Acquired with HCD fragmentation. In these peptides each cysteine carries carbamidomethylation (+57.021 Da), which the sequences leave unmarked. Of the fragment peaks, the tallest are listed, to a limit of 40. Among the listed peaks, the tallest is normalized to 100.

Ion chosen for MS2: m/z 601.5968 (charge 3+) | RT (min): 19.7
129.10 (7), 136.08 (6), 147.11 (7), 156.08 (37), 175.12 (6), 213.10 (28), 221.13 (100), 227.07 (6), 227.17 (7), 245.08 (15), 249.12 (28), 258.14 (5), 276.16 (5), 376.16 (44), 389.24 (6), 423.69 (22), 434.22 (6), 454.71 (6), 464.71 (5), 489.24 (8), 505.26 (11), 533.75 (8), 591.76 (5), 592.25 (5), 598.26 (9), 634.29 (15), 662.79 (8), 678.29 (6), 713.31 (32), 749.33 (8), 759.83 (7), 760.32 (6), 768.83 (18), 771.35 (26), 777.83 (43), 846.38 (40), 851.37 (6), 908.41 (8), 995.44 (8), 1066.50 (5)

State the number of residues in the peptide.
It contains 15 residues.

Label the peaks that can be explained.
175.12	y1
434.22	y3
505.26	y4
634.29	y5
771.35	y6
908.41	y7
454.71	y7++
995.44	y8
1066.50	y9
533.75	y9++
598.26	y10++
662.79	y11++
713.31	y12++
777.83	y13++
851.37	y14++
249.12	b2
768.83	y13-H2O++
221.13	a2

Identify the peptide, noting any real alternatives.
1) TFETEEASHHEACVR, probability 99%

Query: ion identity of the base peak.
Assignment for m/z 221.13: a2, i.e. the first 2 residues (TF), charge 1+, minus CO.

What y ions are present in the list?
y1, y3, y4, y5, y6, y7, y8, y9, y10, y11, y12, y13 and y14.

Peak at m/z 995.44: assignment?
m/z 995.44 represents y8, namely the last 8 residues (SHHEACVR), charge 1+.